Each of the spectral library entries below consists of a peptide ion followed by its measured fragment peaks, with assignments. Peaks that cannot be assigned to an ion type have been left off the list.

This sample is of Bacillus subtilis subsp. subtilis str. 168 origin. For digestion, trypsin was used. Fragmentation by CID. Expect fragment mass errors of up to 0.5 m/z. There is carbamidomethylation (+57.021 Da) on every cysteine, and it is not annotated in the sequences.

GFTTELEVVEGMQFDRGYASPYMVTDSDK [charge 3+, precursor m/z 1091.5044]
832.6 248 y22(3+)
920.9 192 b16(2+)
949.2 476 b17(2+)
990.6 219 y17(2+)
1038.4 252 y9-NH3
1039.3 191 y9-NH3 13C
1055.4 274 y9
1056.5 880 y18(2+)
1066.0 187 b19(2+)
1142.6 307 y10
1149.4 428 y20(2+)
1198.9 374 y21(2+)
1230.8 157 b22-H2O(2+)
1313.0 235 y23(2+)
1354.6 151 b24(2+)
1369.6 401 y24(2+)
1376.8 467 y12
1377.8 174 y12 13C
1421.6 413 b13
1434.1 337 y25(2+)
1484.4 198 y26(2+)
1564.1 999 b28(2+)
Match confidence: fairly high

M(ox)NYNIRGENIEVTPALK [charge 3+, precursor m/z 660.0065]
425.2 132 b3
428.4 184 y4
497.7 112 b8(2+)
529.4 327 y5
611.6 582 b10(2+)
628.5 796 y6
629.5 169 y6 13C
720.7 358 y13(2+)
725.5 102 b12(2+)
757.5 999 y7
758.5 336 y7 13C
777.8 989 y14(2+)
859.3 736 y15(2+)
916.3 217 y16(2+) or b16(2+)
Match confidence: high

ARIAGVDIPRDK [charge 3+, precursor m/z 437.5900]
314.7 932 y5(2+)
469.4 68 b5
515.3 772 y4
516.3 257 y4 13C
568.4 81 b6
583.1 372 b11(2+)
683.4 999 b7
684.4 230 b7 13C
743.5 69 y6
Match confidence: high